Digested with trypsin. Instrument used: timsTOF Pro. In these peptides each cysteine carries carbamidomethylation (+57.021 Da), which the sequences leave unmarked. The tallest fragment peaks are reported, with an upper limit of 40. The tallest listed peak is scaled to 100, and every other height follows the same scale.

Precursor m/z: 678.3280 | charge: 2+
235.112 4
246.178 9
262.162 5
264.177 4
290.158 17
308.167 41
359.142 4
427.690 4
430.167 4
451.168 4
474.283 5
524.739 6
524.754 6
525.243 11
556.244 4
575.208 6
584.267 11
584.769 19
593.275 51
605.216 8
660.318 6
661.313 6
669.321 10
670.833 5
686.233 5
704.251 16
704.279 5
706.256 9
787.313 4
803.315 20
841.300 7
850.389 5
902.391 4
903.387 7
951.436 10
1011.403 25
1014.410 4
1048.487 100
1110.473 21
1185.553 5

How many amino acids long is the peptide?
Residues: 12.

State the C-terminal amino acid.
That is lysine (K).

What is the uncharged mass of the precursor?
1354.641 Da = 2 × (m/z − 1.00728).

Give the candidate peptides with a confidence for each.
GIHPTCSEEVVK (firm, 99%)

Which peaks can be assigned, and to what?
246.178 [y2], 474.283 [y4], 850.389 [y7], 951.436 [y8], 1048.487 [y9], 524.754 [y9++], 1185.553 [y10], 593.275 [y10++], 308.167 [b3], 1011.403 [b9], 1110.473 [b10], 584.267 [y10-H2O++], 584.769 [y10-NH3++], 290.158 [b3-H2O], 669.321 [precursor-H2O++], 575.208 [internal-PTCSE], 704.251 [internal-PTCSEE]